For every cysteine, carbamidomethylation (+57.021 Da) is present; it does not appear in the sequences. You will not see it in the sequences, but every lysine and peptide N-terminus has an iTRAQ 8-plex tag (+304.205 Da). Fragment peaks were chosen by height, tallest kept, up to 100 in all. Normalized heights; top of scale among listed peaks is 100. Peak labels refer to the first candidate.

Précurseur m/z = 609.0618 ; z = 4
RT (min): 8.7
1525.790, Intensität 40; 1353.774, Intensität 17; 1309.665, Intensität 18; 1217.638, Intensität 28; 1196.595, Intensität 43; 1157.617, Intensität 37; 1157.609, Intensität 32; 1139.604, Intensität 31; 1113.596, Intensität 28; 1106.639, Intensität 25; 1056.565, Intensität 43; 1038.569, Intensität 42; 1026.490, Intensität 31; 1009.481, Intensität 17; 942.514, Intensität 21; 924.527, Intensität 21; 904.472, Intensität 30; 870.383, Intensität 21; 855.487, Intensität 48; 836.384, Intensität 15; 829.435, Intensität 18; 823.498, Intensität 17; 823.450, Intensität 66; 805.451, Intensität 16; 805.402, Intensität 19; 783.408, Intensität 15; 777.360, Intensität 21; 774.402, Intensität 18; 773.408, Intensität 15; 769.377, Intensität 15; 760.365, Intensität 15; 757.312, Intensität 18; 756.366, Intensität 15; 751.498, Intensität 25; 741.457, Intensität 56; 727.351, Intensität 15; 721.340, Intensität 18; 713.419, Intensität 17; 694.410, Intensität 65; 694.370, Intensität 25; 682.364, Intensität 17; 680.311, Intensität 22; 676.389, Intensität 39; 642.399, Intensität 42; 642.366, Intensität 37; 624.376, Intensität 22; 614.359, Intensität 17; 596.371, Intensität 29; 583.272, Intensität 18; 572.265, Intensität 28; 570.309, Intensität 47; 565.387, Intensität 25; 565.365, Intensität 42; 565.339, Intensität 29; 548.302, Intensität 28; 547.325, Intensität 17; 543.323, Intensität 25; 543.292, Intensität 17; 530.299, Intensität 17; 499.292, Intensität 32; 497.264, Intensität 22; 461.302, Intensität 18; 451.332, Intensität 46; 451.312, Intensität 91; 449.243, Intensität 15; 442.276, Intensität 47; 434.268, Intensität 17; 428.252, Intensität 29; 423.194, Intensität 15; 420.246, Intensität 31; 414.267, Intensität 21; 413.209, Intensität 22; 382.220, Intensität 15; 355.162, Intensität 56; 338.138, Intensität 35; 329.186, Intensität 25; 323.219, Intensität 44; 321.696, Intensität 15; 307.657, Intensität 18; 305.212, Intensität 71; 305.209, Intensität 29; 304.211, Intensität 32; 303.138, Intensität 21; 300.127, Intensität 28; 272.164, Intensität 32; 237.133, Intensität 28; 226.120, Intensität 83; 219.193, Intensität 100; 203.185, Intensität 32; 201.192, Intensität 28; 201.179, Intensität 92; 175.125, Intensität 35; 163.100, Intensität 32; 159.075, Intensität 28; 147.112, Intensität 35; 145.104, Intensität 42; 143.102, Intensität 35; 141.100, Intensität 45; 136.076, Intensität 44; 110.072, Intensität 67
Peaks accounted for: 451.312 y1, 565.365 y2, 694.410 y3, 823.450 y4, 442.276 b1, 543.323 b2, 272.164 b2²⁺, 642.399 b3, 321.696 b3²⁺, 741.457 b4, 855.487 b5, 428.252 b5²⁺, 942.514 b6, 1056.565 b7, 1157.617 b8, 676.389 y3-H2O, 805.451 y4-H2O, 624.376 b3-H2O, 924.527 b6-H2O, 1038.569 b7-H2O, 1139.604 b8-H2O, 570.309 b8-H2O²⁺, 355.162 PQE internal, 583.272 PQEVE internal, 110.072 Imm-H, 305.212 whole tag
Shortlist:
1. HTVVNSNTPQEVEENK - near certain, 99%
Molecular formula: C89[13C]14H169N29[15N]2O36; Calculated mass: 2432.2757 Da; Mass error: -23.6 ppm; Cleavages seen: 12 of 15; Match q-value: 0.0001

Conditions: Derived from Arachis hypogaea. Conditions of this sample: run type: fraction series; material: shell; extract: high-pH reversed-phase peptide fraction; itraq channels: mixed treatment conditions. Proteolytic enzyme: trypsin. Analysis was carried out on TripleTOF 5600.